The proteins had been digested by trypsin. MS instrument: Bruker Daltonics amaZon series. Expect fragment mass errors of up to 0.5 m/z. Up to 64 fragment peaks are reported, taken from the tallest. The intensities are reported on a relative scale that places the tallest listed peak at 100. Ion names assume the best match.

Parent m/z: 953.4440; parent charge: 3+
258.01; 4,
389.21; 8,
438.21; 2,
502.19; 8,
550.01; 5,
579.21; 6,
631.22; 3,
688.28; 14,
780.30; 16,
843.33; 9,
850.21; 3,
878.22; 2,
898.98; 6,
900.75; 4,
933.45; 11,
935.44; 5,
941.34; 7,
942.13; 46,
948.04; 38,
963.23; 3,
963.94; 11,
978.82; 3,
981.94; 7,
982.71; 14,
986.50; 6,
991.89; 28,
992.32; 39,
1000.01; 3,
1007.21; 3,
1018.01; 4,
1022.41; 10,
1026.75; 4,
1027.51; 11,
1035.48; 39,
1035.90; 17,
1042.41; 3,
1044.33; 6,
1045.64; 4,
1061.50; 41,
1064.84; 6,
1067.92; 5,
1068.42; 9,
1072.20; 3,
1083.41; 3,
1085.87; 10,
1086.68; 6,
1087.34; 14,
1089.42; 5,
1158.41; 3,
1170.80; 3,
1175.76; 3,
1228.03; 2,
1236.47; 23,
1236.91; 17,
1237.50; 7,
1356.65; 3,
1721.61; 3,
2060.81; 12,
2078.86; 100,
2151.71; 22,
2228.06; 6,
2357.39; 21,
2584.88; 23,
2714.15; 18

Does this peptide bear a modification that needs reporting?
No reportable modification.

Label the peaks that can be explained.
y2-H2O (258.01), y3 (389.21), y4 (502.19), y5 (631.22), y6 (688.28), b6 (780.30), b16²⁺ (898.98), y9 (933.45), b17²⁺ (963.23), b18²⁺ or y19²⁺ (991.89), b19²⁺ (1035.48), b20²⁺ (1085.87), y21²⁺ (1089.42), y23-NH3²⁺ (1236.47), b25²⁺ (1356.65), y20-H2O (2060.81), y20 (2078.86), b21 (2228.06)

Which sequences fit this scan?
RVDYFVPDMGDGAEMLEGSTGEIIEK
Reliability: 99%

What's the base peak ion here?
That peak, m/z 2078.86, is y20: the last 20 residues (PDMGDGAEMLEGSTGEIIEK), charge 1+.

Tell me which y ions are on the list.
y3, y4, y5, y6, y9, y20 and y21.